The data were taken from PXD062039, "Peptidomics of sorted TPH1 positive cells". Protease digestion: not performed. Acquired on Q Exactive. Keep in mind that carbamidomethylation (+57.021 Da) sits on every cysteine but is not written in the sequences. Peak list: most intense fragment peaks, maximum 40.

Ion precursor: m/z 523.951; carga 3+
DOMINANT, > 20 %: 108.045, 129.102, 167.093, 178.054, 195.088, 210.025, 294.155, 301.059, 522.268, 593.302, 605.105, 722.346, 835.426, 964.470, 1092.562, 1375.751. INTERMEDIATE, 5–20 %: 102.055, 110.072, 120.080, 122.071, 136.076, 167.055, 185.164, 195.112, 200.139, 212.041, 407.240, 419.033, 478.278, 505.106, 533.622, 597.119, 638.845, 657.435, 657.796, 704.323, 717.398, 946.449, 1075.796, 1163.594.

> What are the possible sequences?
GHVLAKELEAFREA, probability 0.99

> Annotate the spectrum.
ion	m/z
imm. E	102.055
imm. H	110.072
imm. F	120.080
a2	167.093
b2	195.088
int AK	200.139
b3	294.155
b4	407.240
b5	478.278
y4	522.268
y5	593.302
y11++	638.845
b7-H2O	717.398
y6	722.346
y7	835.426
y8-H2O	946.449
y8	964.470
y9	1092.562
y10	1163.594
y12	1375.751

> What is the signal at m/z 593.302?
The annotation at m/z 593.302 is y5, which stands for the last 5 residues (AFREA), charge 1+.

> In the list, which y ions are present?
y4, y5, y6, y7, y8, y9, y10, y11 and y12.

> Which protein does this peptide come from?
Insulin-like growth factor 2 (IGF2, P01344), residues 139 to 152.

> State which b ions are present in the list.
b2, b3, b4 and b5.